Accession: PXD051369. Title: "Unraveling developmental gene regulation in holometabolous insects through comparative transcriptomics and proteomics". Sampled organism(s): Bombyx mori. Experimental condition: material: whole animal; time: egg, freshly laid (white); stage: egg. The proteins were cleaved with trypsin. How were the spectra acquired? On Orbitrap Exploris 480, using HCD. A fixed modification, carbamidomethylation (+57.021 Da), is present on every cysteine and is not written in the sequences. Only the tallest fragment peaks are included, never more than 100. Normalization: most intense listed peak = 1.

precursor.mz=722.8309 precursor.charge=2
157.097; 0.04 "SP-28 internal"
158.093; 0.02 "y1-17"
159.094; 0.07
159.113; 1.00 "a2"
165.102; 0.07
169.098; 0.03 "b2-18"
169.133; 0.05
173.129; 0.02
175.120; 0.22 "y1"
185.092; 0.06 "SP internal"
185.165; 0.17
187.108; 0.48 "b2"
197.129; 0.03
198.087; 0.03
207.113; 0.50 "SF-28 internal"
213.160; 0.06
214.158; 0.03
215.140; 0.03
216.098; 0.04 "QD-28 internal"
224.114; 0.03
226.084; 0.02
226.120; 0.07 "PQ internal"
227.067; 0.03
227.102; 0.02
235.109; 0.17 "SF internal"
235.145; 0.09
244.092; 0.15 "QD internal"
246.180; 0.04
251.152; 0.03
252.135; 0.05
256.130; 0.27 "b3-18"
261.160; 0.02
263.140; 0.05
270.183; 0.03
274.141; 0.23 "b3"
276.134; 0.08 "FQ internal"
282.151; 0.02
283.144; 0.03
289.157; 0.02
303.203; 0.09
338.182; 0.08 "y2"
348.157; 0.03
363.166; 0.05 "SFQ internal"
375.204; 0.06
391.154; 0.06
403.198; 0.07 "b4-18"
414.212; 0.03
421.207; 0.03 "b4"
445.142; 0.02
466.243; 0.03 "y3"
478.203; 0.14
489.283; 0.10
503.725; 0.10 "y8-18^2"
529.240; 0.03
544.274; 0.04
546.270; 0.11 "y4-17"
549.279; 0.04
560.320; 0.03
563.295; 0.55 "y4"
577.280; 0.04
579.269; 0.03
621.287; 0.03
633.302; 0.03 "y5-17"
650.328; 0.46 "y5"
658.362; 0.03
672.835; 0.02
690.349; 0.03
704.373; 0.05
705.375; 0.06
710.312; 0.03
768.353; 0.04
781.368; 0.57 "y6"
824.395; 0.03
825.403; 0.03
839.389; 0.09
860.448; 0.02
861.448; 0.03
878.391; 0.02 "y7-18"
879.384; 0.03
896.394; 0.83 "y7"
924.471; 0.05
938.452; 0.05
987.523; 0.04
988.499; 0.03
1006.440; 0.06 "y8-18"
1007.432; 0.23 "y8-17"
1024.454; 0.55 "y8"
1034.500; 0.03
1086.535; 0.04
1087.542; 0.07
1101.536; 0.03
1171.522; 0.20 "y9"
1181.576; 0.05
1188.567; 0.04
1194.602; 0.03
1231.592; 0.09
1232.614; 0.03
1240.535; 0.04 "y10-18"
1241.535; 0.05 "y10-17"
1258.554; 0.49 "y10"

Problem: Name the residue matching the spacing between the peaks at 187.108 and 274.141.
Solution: The separation is 87.033, consistent with serine (S) at residue mass 87.032.

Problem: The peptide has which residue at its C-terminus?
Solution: Arginine, R.

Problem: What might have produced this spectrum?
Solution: SVSFQDMSPQYR [0.99]

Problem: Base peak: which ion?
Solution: The ion a2 gives the peak at m/z 159.113; it corresponds to the first 2 residues (SV), charge 1+, minus CO.